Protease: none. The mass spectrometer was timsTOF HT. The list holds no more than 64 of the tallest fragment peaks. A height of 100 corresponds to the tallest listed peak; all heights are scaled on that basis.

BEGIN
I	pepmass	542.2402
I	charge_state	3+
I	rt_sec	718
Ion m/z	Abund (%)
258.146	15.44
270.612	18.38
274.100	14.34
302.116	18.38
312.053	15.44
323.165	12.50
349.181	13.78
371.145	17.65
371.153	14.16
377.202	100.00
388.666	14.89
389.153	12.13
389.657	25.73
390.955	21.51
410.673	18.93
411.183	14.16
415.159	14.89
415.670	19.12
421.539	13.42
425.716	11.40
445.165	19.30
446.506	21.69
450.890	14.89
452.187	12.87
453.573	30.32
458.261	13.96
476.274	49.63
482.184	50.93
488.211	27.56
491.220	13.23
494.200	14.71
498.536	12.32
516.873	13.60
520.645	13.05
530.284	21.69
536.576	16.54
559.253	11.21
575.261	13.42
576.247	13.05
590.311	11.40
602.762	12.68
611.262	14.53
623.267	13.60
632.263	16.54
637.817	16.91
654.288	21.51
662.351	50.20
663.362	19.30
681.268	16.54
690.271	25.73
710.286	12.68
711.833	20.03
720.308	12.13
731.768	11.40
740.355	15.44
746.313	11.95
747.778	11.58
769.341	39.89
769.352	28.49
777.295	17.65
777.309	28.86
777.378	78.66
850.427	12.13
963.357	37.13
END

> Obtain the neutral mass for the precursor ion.
1623.699 Da, the result of (m/z minus 1.00728) times 3.

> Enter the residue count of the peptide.
14 amino acid residues.

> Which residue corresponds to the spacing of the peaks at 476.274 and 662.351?
Difference 186.077, in line with tryptophan (W) (residue mass 186.079).

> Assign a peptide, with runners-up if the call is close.
SDERSSDADWVTEK
Certainty: near certain, 99%

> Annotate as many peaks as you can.
377.202 y3 +TEK, 476.274 y4 +V, 662.351 y5 +W, 777.378 y6 +D, 711.833 y12++, 769.341 y13++ +D, 488.211 b4, 777.295 b7 +SSD, 389.153 b7++, 963.357 b9 +AD, 482.184 b9++, 258.146 y2-H2O, 458.261 y4-H2O, 323.165 y5-NH3++, 415.670 b8-H2O++, 536.576 precursor-NH3+++

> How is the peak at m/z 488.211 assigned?
The signal at m/z 488.211 is annotated b4: the first 4 residues (SDER), charge 1+.

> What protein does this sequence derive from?
Complement factor B (Cfb, P04186), residues 322 to 335 (other genes whose proteins hold it: 1).

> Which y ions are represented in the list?
y3, y4, y5, y6, y12 and y13.